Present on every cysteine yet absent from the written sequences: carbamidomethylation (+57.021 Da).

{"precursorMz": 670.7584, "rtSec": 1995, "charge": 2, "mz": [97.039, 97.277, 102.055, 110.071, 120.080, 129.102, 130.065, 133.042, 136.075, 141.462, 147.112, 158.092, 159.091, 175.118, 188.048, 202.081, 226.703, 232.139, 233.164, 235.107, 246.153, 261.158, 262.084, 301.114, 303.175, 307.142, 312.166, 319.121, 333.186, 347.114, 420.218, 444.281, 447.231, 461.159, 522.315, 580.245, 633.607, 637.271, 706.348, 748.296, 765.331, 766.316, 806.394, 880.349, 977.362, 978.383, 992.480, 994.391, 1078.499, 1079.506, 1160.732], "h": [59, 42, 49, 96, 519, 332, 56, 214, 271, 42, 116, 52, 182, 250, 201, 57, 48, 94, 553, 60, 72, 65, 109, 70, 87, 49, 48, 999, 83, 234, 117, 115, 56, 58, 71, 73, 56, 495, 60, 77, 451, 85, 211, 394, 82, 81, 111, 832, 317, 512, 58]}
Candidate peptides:
- CWNDQGCSTGR (0.99)
Elemental formula: C51H77N19O20S2
Explained intensity: 50%
Bonds covered: 9 of 10
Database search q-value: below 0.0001
Organism: Mytilus edulis
Measured neutral mass: 1339.502 Da
Order not fixed by the main ion series: C1-W2
Peak labels: {"y1": 175.118, "y2": 232.139, "y3": 333.186, "y4": 420.218, "y5": 580.245, "y6": 637.271, "y7": 765.331, "y8": 880.349, "y9": 994.391, "b2": 347.114, "b3": 461.159, "y1-NH3": 158.092, "y7-NH3": 748.296, "y9-NH3": 977.362, "a1": 133.042, "a2": 319.121, "int. DQG": 301.114, "imm W": 159.091}

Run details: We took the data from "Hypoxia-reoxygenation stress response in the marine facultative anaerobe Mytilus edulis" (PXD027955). Sample origin: Mytilus edulis. The protease used was trypsin. Spectra from Q Exactive.